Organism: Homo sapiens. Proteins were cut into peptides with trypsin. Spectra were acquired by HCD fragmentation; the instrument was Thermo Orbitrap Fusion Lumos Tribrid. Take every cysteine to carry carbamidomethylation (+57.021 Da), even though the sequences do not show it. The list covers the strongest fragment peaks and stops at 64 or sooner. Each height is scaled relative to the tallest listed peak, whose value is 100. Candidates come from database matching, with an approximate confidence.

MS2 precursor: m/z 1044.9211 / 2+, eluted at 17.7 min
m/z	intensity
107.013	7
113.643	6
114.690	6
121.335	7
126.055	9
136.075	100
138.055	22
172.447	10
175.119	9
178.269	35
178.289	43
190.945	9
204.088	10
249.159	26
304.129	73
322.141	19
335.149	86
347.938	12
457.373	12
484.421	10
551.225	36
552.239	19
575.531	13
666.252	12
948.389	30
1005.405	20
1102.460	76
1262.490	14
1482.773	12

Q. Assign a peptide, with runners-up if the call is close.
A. GTYLYNDCPGPGQDTDCR (0.99)

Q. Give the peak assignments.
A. 175.119 -> y1 | 335.149 -> y2 | 551.225 -> y4 | 666.252 -> y5 | 948.389 -> y8 | 1005.405 -> y9 | 1102.460 -> y10 | 1262.490 -> y11 | 322.141 -> b3 | 304.129 -> b3-H2O | 552.239 -> int(PGPGQD) | 136.075 -> Y immonium

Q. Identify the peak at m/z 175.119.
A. m/z 175.119 is labelled y1, which refers to the last residue (R), charge 1+.

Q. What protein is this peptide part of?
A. Tumor necrosis factor receptor superfamily member 1A (TNFRSF1A, P19438), residues 65 to 82.

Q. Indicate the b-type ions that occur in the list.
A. b3.